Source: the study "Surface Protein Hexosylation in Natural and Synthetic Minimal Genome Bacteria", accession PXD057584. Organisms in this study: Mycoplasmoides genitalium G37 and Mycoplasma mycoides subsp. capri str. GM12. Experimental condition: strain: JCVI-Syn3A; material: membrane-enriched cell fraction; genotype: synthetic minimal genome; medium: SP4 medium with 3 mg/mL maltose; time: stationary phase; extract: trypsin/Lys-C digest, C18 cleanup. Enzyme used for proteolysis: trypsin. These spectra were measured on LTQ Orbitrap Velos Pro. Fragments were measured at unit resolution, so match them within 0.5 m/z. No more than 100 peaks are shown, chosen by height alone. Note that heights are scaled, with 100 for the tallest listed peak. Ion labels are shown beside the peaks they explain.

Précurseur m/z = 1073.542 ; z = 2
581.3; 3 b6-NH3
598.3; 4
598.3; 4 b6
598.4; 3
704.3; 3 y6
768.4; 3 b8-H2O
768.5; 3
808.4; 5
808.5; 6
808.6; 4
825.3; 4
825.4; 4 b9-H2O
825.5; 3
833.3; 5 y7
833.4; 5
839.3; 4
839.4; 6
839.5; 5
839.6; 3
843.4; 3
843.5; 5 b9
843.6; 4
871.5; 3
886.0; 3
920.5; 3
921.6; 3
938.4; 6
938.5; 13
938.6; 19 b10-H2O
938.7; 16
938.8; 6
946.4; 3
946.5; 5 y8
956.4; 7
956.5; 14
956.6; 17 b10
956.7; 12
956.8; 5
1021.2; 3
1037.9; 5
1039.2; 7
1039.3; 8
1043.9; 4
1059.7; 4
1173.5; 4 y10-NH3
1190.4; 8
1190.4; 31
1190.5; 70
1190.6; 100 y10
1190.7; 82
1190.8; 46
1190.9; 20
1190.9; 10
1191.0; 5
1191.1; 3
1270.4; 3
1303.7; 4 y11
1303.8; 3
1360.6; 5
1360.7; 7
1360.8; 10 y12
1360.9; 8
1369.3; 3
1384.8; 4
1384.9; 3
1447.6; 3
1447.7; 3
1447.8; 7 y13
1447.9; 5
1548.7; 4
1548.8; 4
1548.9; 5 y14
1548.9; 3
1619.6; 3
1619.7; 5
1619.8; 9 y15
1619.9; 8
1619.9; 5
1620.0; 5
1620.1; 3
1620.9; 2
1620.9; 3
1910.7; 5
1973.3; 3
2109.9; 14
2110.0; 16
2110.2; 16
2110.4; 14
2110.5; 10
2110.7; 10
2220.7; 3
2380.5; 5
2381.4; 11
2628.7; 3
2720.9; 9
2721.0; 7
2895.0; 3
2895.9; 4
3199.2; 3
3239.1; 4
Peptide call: QIVSVATSGIPFLENDDANR, probability 90%
Intensity explained: 23%; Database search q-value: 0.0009